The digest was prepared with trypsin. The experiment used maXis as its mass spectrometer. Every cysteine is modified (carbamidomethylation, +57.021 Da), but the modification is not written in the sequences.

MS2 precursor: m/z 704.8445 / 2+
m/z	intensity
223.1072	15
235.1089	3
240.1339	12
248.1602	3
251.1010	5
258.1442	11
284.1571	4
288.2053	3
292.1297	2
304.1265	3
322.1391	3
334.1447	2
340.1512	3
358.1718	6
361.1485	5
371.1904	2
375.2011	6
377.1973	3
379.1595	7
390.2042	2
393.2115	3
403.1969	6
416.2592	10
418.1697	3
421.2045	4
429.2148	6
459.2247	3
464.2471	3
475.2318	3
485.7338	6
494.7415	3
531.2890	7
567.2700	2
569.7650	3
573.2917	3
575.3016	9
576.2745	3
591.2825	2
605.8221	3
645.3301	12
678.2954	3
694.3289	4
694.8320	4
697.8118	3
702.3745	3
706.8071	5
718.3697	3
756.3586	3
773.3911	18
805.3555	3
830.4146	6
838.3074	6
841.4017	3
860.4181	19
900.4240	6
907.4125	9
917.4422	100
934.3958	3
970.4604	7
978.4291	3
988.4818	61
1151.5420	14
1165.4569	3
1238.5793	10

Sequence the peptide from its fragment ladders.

The precursor sits at m/z 704.8445 with charge 2+, so the neutral mass is 1407.674 Da.

The y-ion series, read from the C-terminus, with a start of 19.018 (water plus a proton):
y2 288.2053: +269.1875 = tentatively L/I + R, order unknown
y3 416.2592: +128.0539 = Q
y4 531.2890: +115.0298 = D
y5 645.3301: +114.0411 = N
y6 773.3911: +128.0610 = Q
y7 860.4181: +87.0270 = S
y8 917.4422: +57.0241 = G
y9 988.4818: +71.0396 = A
y10 1151.5420: +163.0602 = Y
y11 1238.5793: +87.0373 = S
Last y ion to whole peptide (MH+): 170.10 = tentatively A + V, or G + L/I, order unknown

b ions: N-terminus first, starting mass one proton (1.007):
b? 258.1442: +257.1369 = tentatively E + K, or R + T, order unknown
b? 421.2045: +163.0603 = Y

Partial sequence: <gap 170.10>SYAGSQNDQ<gap 269.1875>.

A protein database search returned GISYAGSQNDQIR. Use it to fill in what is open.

GI weighs 170.106, for the gap of 170.10.
IR weighs 269.185, for the gap of 269.1875.
The whole peptide comes to 1407.674 Da, against 1407.674 measured.

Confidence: firm, 99%
Fragment assignments:
917.4422 y8
988.4818 y9
860.4181 y7
773.3911 y6
223.1072 internal SY-CO
1151.5420 y10
645.3301 y5
240.1339 b3-H2O
258.1442 b3
1238.5793 y11
416.2592 y3
531.2890 y4
970.4604 y9-H2O
379.1595 internal SYAG
403.1969 b4-H2O
900.4240 y8-NH3
485.7338 y9-H2O 2+
251.1010 internal SY
421.2045 b4
322.1391 internal SYA
494.7415 y9 2+
576.2745 y10 2+
393.2115 a4
459.2247 y8 2+
756.3586 y6-NH3
235.1089 internal YA
304.1265 internal SYA-H2O
288.2053 y2
292.1297 internal YAG
567.2700 y10-H2O 2+